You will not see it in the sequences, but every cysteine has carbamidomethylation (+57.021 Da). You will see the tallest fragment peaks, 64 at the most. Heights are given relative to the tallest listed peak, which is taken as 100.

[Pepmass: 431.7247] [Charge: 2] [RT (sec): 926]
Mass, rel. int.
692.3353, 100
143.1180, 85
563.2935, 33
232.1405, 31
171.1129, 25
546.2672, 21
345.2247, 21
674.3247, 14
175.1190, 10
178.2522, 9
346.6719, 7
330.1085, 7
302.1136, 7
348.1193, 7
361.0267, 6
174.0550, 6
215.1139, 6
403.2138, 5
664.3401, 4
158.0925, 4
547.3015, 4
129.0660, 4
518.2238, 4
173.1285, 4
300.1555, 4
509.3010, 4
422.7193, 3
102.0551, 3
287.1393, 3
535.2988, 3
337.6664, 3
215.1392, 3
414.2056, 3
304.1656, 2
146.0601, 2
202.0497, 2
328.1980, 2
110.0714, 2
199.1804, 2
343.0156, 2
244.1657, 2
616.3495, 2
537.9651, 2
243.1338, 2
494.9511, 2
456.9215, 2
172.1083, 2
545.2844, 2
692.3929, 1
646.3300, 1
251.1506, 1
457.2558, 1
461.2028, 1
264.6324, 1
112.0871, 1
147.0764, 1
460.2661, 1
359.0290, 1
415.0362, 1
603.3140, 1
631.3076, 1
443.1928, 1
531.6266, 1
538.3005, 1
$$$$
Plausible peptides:
1. GLEW(diox)IGR | fairly confident, 90%
Elemental formula: C38H59N11O12; Precursor mass error: +0.4 ppm; Cleavages seen: 6 of 6; Residues the ladder does not order: none
Explained peaks: 102.06 is immonium E; 112.09 is immonium R-17; 143.12 is a2; 158.09 is y1-17; 171.11 is b2; 175.12 is y1; 215.11 is y2-17; 215.14 is LE-28 internal; 232.14 is y2; 243.13 is LE internal; 300.16 is b3; 328.20 is y3-17; 330.11 is EW(diox)-18 internal; 337.67 is y5-18^2+; 345.22 is y3; 346.67 is y5^2+; 348.12 is EW(diox) internal; 403.21 is y6^2+; 422.72 is precursor-18^2+; 443.19 is LEW(diox)-18 internal; 461.20 is LEW(diox) internal; 518.22 is b4; 545.28 is y4-18; 546.27 is y4-17; 563.29 is y4; 603.31 is a5; 631.31 is b5; 674.32 is y5-18; 692.34 is y5

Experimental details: The analysed material came from Homo sapiens. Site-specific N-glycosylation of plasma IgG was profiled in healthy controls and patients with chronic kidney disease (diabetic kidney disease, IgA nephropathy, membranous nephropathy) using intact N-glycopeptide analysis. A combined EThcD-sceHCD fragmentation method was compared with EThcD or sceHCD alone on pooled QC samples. The sample: material: blood plasma IgG; clinical group: healthy control. Cleaved with trypsin. Measured on Orbitrap Fusion Lumos (HCD).